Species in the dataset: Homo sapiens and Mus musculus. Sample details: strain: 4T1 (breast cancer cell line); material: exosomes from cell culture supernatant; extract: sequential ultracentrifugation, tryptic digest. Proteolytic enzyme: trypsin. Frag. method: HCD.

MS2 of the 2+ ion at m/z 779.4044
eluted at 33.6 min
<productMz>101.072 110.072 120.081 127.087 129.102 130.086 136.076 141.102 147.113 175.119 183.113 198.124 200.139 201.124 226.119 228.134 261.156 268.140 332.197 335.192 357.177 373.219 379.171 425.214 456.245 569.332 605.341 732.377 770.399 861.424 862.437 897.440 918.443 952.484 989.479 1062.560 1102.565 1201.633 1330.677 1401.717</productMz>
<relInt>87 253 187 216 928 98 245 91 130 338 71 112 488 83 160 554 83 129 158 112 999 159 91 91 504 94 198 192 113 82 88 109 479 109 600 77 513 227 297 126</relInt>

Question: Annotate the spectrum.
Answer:
175.119 → y1
425.214 → y3
732.377 → y6
861.424 → y7
918.443 → y8
989.479 → y9
1102.565 → y10
1201.633 → y11
1330.677 → y12
1401.717 → y13
228.134 → b2
357.177 → b3
456.245 → b4
569.332 → b5
129.102 → a1
200.139 → a2
770.399 → precursor-H2O^2
110.072 → immonium H
136.076 → immonium Y

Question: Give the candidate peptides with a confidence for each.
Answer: [Carbamidomethyl]-VAEVLAGEGHLYSR
P(correct): 85%
Also possible: none of these - 15%

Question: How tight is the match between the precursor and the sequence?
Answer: The m/z should be 779.4046 in theory, so the error is -0.3 ppm.

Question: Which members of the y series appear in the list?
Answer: y1, y3, y6, y7, y8, y9, y10, y11, y12 and y13.

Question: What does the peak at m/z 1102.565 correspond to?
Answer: m/z 1102.565 is assigned as y10, that is, the last 10 residues (LAGEGHLYSR), charge 1+.